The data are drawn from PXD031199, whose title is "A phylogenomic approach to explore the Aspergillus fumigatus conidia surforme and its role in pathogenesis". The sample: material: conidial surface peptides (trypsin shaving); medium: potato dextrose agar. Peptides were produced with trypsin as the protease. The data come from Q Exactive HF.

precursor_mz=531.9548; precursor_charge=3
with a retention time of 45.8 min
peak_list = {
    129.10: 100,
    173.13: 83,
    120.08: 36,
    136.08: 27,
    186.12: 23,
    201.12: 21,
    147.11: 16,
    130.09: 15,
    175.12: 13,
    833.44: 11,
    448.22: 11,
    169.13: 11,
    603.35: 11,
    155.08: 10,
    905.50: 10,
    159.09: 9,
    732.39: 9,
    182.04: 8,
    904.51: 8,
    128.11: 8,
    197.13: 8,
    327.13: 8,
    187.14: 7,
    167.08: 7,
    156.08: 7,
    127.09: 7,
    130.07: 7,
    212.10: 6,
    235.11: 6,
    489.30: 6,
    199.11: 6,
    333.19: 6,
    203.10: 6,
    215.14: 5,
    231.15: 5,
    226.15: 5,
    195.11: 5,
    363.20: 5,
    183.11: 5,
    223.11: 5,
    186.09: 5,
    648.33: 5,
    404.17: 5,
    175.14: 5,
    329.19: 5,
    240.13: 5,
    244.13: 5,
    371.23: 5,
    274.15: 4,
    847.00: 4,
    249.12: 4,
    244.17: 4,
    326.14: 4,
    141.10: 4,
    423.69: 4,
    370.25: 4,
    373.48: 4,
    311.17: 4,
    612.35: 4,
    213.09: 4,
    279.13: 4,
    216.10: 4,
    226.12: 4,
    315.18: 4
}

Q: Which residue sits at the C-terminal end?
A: K, lysine.

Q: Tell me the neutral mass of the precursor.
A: From (m/z − 1.00728) × 3 we get 1592.843 Da.

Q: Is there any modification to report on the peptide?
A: No reportable modification.

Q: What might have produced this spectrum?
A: TVGKFDITENTQLK
ID confidence: firm

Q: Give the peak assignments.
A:
y(1)+: 147.11
y(4)+: 489.30
y(5)+: 603.35
y(6)+: 732.39
y(7)+: 833.44
b(2)+: 201.12
b(6)+: 648.33
y(1)-H2O+: 129.10
y(1)-NH3+: 130.09
y(3)-H2O+: 370.25
y(3)-NH3+: 371.23
b(2)-H2O+: 183.11
b(3)-H2O+: 240.13
a(2)+: 173.13
int. GKF: 333.19
int. GKFD: 448.22
immonium F: 120.08

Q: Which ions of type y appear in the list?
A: y1, y4, y5, y6 and y7.

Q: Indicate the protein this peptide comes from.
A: Protein ecm33 (ecm33, Q4WNS8, Aspergillus fumigatus), residues 157 to 170; number of other genes with the same peptide: 3.

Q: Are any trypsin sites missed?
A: Missed after K4; count 1.